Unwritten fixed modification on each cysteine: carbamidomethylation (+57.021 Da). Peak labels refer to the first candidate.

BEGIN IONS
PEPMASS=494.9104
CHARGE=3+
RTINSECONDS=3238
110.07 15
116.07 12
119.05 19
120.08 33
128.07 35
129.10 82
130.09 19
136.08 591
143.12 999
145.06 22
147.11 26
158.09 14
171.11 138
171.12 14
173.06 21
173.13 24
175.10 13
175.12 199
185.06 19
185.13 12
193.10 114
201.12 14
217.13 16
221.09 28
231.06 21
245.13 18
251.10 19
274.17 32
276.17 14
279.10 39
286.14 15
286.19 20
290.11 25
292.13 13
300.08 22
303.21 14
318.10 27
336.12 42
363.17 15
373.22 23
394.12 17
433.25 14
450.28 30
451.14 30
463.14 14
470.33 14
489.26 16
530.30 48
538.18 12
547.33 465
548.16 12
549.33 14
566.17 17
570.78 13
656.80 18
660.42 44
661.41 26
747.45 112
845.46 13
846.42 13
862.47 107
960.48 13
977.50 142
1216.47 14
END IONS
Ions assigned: 175.12 -> y1, 303.21 -> y2, 450.28 -> y3, 547.33 -> y4, 274.17 -> y4^2, 660.42 -> y5, 747.45 -> y6, 862.47 -> y7, 977.50 -> y8, 489.26 -> y8^2, 570.78 -> y9^2, 656.80 -> y11^2, 171.11 -> b2, 286.14 -> b3, 158.09 -> y1-NH3, 286.19 -> y2-NH3, 433.25 -> y3-NH3, 217.13 -> y3-NH3^2, 530.30 -> y4-NH3, 845.46 -> y7-NH3, 960.48 -> y8-NH3, 143.12 -> a2, 145.06 -> internal DG-CO, 173.06 -> internal DG, 173.13 -> internal SI-CO, 193.10 -> internal GY-CO, 201.12 -> internal SI, 221.09 -> internal GY, 231.06 -> internal DD, 245.13 -> internal PF, 251.10 -> internal YD-CO, 276.17 -> internal FK, 279.10 -> internal YD, 336.12 -> internal DGY, 373.22 -> internal PFK, 394.12 -> internal YDD, 451.14 -> internal DGYD, 120.08 -> imm. F, 136.08 -> imm. Y
Top candidate: GIDGYDDSIPFKR (prob. 99%)
Mods: none
Elemental formula: C66H99N17O22
Calculated mass: 1481.7151 Da
Mass error: -3.8 ppm
Intensity explained: 88%
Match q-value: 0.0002
Precursor neutral mass: 1481.709 Da

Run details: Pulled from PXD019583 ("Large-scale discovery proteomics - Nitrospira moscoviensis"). The sample comes from Nitrospira moscoviensis. Experimental condition: run type: fraction series; strain: M-1; genome: NZ_CP011801.1; material: cells; medium: NOB mineral salts medium with nitrite; setting: membrane bioreactor, steady state; extract: soluble protein fraction, high pH reversed-phase fractionated; fraction: high pH fraction 3. Protein digestion was performed with trypsin. The instrument in this experiment was Q Exactive.